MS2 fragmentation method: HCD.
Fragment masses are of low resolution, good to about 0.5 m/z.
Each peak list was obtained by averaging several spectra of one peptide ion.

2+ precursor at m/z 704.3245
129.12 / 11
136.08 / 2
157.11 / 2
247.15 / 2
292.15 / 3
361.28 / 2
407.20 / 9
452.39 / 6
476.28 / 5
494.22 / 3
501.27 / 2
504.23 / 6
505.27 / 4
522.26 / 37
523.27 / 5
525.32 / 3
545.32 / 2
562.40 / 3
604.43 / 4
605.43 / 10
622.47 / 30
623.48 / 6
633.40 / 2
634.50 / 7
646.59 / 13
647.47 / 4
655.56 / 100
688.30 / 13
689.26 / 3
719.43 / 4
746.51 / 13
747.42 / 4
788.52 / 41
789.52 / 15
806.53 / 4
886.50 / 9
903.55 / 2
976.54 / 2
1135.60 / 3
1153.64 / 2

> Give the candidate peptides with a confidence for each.
KYDDPS(+79.97)PPPRR
Confidence: secure
Not ruled out: n/a

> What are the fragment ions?
655.56: parent-H3PO4²⁺; 788.52: y7-H3PO4; 522.26: b4; 622.47: y5; 688.30: b6-H3PO4; 605.43: y5-NH3; 886.50: y7; 407.20: b3; 623.48: y5 isotope; 504.23: b4-H2O; 452.39: y8-H3PO4²⁺; 523.27: b4 isotope; 604.43: y5-H2O; 494.22: a4; 689.26: b6-H3PO4 isotope; 525.32: y4; 292.15: b2; 1135.60: b10-H3PO4; 903.55: y8-H3PO4; 157.11: y1-H2O; 136.08: imm(Y)